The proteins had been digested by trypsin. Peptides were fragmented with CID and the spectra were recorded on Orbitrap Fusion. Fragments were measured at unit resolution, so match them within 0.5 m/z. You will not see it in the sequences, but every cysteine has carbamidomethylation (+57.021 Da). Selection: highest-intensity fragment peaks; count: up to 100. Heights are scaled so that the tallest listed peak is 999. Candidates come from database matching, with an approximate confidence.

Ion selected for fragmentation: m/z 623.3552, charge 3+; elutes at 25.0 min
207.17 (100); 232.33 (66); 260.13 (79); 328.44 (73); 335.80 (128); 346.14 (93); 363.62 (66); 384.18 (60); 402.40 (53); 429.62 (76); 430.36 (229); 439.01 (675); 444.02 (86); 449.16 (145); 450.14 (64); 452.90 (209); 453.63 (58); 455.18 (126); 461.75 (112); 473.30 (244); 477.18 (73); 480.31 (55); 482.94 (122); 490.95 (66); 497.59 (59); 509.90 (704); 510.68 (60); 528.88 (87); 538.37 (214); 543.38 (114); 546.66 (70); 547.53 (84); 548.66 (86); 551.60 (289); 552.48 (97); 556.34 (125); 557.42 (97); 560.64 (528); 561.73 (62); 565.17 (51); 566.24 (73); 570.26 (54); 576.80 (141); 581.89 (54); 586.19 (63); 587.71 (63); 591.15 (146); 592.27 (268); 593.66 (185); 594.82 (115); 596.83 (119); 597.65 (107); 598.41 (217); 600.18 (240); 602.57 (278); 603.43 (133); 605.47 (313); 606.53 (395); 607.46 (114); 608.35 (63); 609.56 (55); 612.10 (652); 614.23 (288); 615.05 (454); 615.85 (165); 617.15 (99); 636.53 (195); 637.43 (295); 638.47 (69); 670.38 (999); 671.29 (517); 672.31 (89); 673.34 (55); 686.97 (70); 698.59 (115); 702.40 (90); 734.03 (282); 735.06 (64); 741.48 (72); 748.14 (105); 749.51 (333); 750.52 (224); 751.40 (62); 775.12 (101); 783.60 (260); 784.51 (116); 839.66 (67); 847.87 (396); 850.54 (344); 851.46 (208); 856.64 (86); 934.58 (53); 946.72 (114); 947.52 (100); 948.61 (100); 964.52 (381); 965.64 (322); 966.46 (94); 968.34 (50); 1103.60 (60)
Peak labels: y3 +VKR at 402.40, y4 +A at 473.30, y5 +Y at 636.53, y6 +L at 749.51, y7 +T at 850.54, y8 +N at 964.52, y8++ at 482.94, y10++ +PH at 600.18, y15++ at 856.64, b5 at 556.34, b6 +N at 670.38, b6++ at 335.80, b8++ +PH at 452.90, b9++ +N at 509.90, b10++ +T at 560.64, b13++ +LYA at 734.03, b15++ +VK at 847.87, b5-H2O at 538.37, y9++ or b10-H2O++ at 551.60, b12++ or y12-H2O++ at 698.59, b14++ or y14-H2O++ at 783.60, b6 iso1 at 671.29, y7 iso1 at 851.46
Hits:
1. RQAVTNPHNTLYAVKR [almost certain]
Error: +14.0 ppm
Backbone bonds with an ion: 10 of 15
Order not fixed by the main ion series: Q2-T5, P7-H8, V14-K15